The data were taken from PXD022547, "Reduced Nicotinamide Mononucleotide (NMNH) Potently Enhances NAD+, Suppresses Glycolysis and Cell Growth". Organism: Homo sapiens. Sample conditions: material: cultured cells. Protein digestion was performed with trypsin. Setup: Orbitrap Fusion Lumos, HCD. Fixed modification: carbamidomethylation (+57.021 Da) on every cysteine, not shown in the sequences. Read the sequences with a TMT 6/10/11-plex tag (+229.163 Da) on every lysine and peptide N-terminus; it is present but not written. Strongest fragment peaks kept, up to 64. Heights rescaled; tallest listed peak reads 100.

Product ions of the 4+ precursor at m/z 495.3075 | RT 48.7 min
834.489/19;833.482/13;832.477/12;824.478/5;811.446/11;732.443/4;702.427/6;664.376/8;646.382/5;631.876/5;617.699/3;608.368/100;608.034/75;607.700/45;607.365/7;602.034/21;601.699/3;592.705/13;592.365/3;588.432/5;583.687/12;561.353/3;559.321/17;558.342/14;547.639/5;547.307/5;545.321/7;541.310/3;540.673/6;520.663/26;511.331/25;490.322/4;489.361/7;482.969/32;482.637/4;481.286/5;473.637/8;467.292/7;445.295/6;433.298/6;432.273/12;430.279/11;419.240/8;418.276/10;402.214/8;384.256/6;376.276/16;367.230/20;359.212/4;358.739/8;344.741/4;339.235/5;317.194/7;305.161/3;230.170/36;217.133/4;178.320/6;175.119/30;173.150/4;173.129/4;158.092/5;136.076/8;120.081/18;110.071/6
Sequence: EKFPEKIPFR
Estimated confidence: 0.99
Modified residues: only the fixed ones | Formula: C86[13C]12H155N18[15N]3O21 | Theoretical neutral mass: 1977.2020 Da | Mass error: -0.6 ppm | Explained intensity: 31% | Taxon: Homo sapiens | Neutral mass: 1977.201 Da | Order not fixed by the main ion series: P4-E5, P8-F9
Peaks accounted for: 230.170 (tag ion), 482.969 (b(6)³⁺), 175.119 (y(1)), 520.663 (b(7)³⁺), 602.034 (b(9)³⁺), 120.081 (imm. F), 558.342 (y(7)²⁺), 432.273 (b(3)²⁺), 419.240 (y(3)), 402.214 (y(3)-NH3), 358.739 (b(2)²⁺), 545.321 (b(5)²⁺), 540.673 (y(9)³⁺), 445.295 (y(5)²⁺), 631.876 (y(8)²⁺), 158.092 (y(1)-NH3), 359.212 (b(1)), 305.161 (y(2)-NH3)